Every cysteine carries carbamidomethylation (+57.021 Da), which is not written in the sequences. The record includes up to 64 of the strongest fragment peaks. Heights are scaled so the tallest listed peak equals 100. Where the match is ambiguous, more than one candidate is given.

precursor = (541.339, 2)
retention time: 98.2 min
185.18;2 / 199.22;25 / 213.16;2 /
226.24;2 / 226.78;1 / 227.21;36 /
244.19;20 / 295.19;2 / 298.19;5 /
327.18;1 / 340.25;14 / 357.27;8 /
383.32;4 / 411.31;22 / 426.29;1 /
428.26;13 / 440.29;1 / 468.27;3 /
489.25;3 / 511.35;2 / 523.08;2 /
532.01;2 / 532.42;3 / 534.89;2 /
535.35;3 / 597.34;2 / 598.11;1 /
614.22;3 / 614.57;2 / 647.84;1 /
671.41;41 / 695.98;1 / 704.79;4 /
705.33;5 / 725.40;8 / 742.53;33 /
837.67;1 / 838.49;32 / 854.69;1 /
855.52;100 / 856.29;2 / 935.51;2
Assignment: LILAGAWIPK
Conf.: 0.99
Modifications: none
Chemical formula: C54H88N12O11
Monoisotopic mass: 1080.6696 Da
Explained intensity: 85%
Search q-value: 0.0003
From protein: Uncharacterized protein (AB1Y20_009044, A0AB34JZM0)
Protein positions: 316-325
Taxon: Prymnesium parvum
Neutral mass: 1080.663 Da
Residues the ladder does not order: A6-W7, P9-K10
Fragment assignments:
mz,ion
244.19,y2
357.27,y3
671.41,y6
742.53,y7
855.52,y8
428.26,y8^2
227.21,b2
340.25,b3
411.31,b4
468.27,b5
838.49,b8
226.24,y2-H2O
199.22,a2
383.32,a4
532.42,precursor-H2O^2

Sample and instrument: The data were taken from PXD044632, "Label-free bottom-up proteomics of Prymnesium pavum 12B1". Sample: Prymnesium parvum. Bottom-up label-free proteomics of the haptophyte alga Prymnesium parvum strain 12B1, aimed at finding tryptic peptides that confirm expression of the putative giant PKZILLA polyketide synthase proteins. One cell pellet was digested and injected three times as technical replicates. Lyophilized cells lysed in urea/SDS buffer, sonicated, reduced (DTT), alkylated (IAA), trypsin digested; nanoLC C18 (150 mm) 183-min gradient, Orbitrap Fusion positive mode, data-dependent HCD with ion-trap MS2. The sample: strain: 12B1; material: lyophilized cell pellet; extract: tryptic peptides (urea/SDS lysate). The peptides come from proteins digested with trypsin. Acquired on Orbitrap Fusion with CID. Fragment tolerance: 0.5 m/z.